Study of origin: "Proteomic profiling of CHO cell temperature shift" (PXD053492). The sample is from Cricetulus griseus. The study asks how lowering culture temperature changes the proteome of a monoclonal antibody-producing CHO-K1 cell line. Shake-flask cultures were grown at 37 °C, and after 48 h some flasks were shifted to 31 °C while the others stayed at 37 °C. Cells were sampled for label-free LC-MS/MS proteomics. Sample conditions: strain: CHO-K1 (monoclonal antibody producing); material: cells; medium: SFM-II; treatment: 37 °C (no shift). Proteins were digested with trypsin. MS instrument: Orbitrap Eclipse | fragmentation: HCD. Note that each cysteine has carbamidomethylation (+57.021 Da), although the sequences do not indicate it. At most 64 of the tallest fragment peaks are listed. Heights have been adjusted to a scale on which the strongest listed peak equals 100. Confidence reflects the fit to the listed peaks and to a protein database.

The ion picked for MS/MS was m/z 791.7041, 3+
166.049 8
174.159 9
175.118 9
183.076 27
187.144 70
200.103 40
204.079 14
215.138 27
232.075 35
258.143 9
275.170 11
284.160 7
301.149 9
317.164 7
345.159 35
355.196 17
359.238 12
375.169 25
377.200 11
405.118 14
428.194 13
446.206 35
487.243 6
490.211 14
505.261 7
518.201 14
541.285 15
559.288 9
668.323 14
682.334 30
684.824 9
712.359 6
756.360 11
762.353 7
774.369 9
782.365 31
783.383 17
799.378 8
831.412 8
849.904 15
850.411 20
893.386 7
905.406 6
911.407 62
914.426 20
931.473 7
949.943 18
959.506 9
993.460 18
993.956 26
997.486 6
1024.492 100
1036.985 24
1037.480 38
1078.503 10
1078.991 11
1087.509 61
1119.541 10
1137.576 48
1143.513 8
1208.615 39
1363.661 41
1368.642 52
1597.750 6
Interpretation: AQTSSAETSFPFCKEEVDALR
Estimated confidence: firm, 99%
Modified residues: only the fixed ones; Molecular formula: C101H157N27O37S; Monoisotopic mass: 2372.0954 Da; Cleavages seen: 13 of 20; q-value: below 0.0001; Residues whose order the peaks leave open: A1-Q2, S9-F10, P11-F12, E15-D18, A19-L20
Annotated peaks: 1087.509 y19 2+, 1363.661 y11, 200.103 b2, 1037.480 y18 2+ isotope, 682.334 y11 2+, 183.076 b2-NH3, 993.956 y17 2+ isotope, 1036.985 y18 2+, 914.426 y15 2+, 850.411 y14 2+ isotope, 993.460 y17 2+, 949.943 y16 2+, 849.904 y14 2+, 359.238 y3, 1078.991 y19-NH3 2+, 1119.541 y9, 1078.503 y19-H2O 2+, 301.149 b3, 959.506 y8, 175.118 y1, 799.378 y13 2+, 831.412 y7, 905.406 y15-H2O 2+, 1597.750 y13
Probable second peptide in the scan: TICAILENYQTEK (2+, m/z 791.89): 215.138 b2, 375.169 b3, 377.200 y3, 446.206 b4, 505.261 y4, 559.288 b5, 668.323 y5, 782.365 y6, 911.407 y7, 1024.492 y8, 1137.576 y9, 1368.642 y11